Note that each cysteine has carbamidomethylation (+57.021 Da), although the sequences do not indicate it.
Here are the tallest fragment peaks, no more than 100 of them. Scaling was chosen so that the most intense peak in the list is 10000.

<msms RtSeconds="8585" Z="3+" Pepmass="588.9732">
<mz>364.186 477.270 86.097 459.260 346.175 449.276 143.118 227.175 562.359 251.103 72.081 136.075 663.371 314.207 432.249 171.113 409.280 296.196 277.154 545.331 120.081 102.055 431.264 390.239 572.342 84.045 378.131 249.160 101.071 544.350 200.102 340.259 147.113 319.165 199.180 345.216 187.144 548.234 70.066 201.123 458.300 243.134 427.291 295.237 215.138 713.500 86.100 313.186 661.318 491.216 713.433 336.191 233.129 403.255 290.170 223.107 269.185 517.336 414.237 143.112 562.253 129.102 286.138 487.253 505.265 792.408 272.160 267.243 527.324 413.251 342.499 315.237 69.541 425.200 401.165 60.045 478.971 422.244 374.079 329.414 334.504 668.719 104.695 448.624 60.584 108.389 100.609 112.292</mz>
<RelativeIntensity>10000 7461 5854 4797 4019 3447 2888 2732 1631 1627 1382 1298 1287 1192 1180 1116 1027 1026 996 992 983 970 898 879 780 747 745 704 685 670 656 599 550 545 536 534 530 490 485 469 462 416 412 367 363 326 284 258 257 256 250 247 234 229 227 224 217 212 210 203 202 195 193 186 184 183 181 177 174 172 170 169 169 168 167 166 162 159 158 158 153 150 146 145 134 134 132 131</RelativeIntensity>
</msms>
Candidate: AVDDFIAQLEPYLE[Methyl]K, 75%
Precursor neutral mass: 1763.898 Da
Annotation:
imm. P	70.066
imm. V	72.081
imm. E-H2O	84.045
imm. L/I	86.097
imm. Q	101.071
imm. E	102.055
imm. F	120.081
y1-H2O	129.102
imm. Y	136.075
a2	143.118
y1	147.113
b2	171.113
y2-H2O	272.160
b3	286.138
y2	290.170
int IAQ	313.186
int DDF	378.131
b4	401.165
y3	403.255
int DDFI	491.216
b5	548.234
b6	661.318
y5	663.371
y6	792.408

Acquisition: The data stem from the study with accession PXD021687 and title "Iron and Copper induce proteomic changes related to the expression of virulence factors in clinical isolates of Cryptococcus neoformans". The sample originates from Cryptococcus neoformans VNI. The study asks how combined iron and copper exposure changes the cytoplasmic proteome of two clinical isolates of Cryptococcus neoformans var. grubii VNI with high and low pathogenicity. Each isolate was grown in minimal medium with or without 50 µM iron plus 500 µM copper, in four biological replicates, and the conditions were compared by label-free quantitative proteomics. Sample details: strain: clinical isolate 2807 (VNI); material: cytoplasmic protein extract of yeast cells; medium: minimal medium. The proteins had been digested by trypsin. The instrument was Q Exactive HF.